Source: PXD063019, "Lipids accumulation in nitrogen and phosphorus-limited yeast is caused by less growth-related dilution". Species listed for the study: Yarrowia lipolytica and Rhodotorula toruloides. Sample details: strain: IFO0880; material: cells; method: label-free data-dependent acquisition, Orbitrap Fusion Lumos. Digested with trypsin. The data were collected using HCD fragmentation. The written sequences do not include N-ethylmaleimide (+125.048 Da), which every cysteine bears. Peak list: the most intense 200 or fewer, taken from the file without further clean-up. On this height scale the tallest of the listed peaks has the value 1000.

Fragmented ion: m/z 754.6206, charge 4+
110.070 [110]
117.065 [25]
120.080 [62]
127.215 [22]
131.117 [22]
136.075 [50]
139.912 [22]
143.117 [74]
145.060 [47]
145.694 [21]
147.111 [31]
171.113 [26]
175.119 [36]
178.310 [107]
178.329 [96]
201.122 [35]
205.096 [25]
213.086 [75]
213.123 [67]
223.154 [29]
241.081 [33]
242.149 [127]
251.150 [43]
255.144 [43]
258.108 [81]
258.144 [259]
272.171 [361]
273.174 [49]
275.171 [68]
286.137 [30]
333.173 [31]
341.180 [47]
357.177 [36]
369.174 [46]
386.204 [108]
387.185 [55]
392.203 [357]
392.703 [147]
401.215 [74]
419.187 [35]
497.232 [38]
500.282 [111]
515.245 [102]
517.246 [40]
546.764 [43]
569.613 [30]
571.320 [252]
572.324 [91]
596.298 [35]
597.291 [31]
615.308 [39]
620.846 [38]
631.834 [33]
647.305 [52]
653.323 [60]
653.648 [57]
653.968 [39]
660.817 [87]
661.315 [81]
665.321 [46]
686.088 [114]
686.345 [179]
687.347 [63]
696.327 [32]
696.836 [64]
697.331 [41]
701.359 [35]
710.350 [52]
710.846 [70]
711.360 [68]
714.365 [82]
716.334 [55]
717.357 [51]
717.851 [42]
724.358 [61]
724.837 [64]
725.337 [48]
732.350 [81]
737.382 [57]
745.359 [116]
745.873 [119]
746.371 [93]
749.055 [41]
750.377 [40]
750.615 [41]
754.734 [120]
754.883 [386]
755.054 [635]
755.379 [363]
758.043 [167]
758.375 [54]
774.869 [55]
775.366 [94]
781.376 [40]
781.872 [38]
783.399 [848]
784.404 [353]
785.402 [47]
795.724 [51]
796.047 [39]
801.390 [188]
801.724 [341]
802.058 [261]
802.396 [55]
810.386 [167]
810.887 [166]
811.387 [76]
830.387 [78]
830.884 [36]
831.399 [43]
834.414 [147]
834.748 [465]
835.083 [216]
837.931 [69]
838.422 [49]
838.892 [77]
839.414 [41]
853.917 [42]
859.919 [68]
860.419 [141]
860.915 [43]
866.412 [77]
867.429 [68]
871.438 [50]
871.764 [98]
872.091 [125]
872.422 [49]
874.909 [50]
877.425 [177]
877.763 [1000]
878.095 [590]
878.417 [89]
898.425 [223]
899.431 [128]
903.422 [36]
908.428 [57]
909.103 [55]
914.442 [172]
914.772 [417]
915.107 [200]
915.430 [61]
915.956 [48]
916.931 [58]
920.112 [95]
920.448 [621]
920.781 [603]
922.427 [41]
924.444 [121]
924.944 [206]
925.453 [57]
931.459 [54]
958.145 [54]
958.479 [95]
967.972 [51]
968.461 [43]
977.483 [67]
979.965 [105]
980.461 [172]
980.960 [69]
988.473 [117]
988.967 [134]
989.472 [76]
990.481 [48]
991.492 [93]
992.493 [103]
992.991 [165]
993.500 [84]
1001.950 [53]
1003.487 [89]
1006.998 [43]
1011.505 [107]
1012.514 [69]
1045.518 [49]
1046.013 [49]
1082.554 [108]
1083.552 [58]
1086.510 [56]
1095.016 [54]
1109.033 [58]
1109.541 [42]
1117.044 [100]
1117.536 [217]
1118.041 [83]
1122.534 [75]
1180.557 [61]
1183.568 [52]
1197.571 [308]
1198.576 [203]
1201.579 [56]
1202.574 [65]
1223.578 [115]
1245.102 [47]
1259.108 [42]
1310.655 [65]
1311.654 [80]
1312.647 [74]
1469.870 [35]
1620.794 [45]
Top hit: SGLQEVMMRPPDLNHLDALDPDAVEPR - 0.99
Mass error: -1.9 ppm; Matched intensity: 36%; Bonds covered: 23 of 26; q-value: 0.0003; Residues whose order the peaks leave open: S1-G2, M8-R9
Ion assignments: y1+ +R 175.119, y2+ +P 272.171, y3+ +E 401.215, y4+ +V 500.282, y5+ +A 571.320, y6+ +D 686.345, y7+ +P 783.399, y7++ 392.203, y8+ +D 898.425, y9+ +L 1011.505, y10+ +A 1082.554, y11+ +D 1197.571, y12+ +L 1310.655, y13++ +H 724.358, y14++ +N 781.376, y15++ +L 837.931, y16+++ +D 597.291, y18++ +PP 992.493, y21++ +MMR 1201.579, y21+++ 801.390, y22+++ +V 834.414, y23+++ +E 877.425, y24+++ +Q 920.112, b2+ +SG 145.060, b3+ +L 258.144, b4+ +Q 386.204, b5+ +E 515.245, b7+ +VM 745.359, b20++ 1117.044, b25+++ 915.430, y2-NH3+ 255.144, y11-NH3+ 1180.557, b4-NH3+ 369.174, b5-H2O+ 497.232, b6-H2O+ 596.298, a2+ 117.065, a7+ 717.357, internal DAV 286.137, internal QEV 357.177, internal MMR 419.187, H immonium 110.070, y2+ M+1 273.174, y7++ M+1 392.703, y5+ M+1 572.324, y6+ M+1 687.347, y14++ M+1 781.872, y7+ M+1 784.404, y7+ M+2 785.402, y21+++ M+1 801.724, y21+++ M+2 802.058, y21+++ M+3 802.396, y8+ M+1 899.431, y18++ M+1 992.991, y18++ M+2 993.500, y9+ M+1 1012.514, y10+ M+1 1083.552, b20++ M+1 1117.536, b20++ M+2 1118.041, y11+ M+1 1198.576, y12+ M+1 1311.654, y12+ M+2 1312.647